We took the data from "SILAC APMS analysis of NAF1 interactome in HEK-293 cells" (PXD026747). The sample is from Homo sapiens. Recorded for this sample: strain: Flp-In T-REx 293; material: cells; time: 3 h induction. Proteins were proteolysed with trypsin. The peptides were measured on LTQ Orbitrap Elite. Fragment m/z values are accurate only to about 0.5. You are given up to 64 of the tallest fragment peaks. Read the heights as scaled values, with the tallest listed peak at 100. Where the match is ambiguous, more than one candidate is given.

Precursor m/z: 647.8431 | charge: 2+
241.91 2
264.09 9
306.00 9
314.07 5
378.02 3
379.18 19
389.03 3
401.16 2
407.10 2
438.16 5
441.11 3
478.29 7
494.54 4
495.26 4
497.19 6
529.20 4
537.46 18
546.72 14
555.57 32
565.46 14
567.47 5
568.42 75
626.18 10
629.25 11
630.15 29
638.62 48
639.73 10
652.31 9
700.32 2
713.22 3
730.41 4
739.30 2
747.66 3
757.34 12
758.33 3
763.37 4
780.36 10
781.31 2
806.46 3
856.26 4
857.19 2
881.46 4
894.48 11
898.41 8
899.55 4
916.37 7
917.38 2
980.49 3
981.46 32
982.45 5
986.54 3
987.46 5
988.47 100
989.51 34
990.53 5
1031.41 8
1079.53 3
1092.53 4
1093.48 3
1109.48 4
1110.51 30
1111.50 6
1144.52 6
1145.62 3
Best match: AIESNQSSVDLK(+4.03)
Confidence in the match: 0.99
PTMs: a SILAC label on K12
Precursor error: +0.2 ppm
Matched intensity: 46%
Bond coverage: 10 of 11
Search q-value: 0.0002
Protein's organism: Homo sapiens
Neutral mass: 1293.672 Da
Order not fixed by the main ion series: A1-I2
Labelled peaks: 638.62 = parent-H2O++; 981.46 = y9; 555.57 = y10++; 1110.51 = y10; 379.18 = y3; 546.72 = y10-H2O++; 565.46 = y5; 894.48 = y8; 780.36 = y7; 626.18 = b6-NH3; 264.09 = y2; 652.31 = y6; 898.41 = b9-H2O; 1031.41 = b10; 916.37 = b9; 478.29 = y4; 1144.52 = b11; 1111.50 = y10 13C; 497.19 = b5-H2O; 314.07 = b3; 982.45 = y9 13C; 763.37 = y7-NH3; 899.55 = b9-H2O 13C; 1092.53 = y10-H2O; 730.41 = b7; 713.22 = b7-NH3; 1145.62 = b11 13C; 401.16 = b4; 781.31 = y7 13C; 917.38 = b9 13C